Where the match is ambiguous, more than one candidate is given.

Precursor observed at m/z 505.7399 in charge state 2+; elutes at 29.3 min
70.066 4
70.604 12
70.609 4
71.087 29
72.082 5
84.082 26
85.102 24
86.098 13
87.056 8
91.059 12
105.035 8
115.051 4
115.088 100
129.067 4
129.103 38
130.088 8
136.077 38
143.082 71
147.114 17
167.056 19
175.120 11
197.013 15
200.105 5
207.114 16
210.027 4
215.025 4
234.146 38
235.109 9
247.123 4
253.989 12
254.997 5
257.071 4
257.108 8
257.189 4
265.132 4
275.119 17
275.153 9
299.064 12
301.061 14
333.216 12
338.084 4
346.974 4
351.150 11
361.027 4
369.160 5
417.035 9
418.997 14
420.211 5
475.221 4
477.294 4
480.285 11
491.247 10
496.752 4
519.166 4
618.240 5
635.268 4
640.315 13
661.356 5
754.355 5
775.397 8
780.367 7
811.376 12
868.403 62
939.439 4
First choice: AAGGNC[Carbamidomethyl]FVSK (0.99)
Modifications: carbamidomethylation on C6
Formula: C42H67N13O14S
Theoretical neutral mass: 1009.4651 Da
Share of listed intensity explained: 51%
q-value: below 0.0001
Assignments:
- y1, 147.114
- y2, 234.146
- y3, 333.216
- y4, 480.285
- y5, 640.315
- y6, 754.355
- y7, 811.376
- y8, 868.403
- y9, 939.439
- b2, 143.082
- b3, 200.105
- y1-H2O, 129.103
- y1-NH3, 130.088
- a2, 115.088
- internal GG, 115.051
- internal AG, 129.067
- imm V, 72.082
- imm K-NH3, 84.082
- imm N, 87.056
Probable co-eluting peptide: YANGIAGSEK, 2+, precursor 505.25. Ions: b2 235.109, y4 420.211, y5 491.247, y7 661.356, y8 775.397

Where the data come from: Protein cleavage by trypsin. Data acquired on Q Exactive.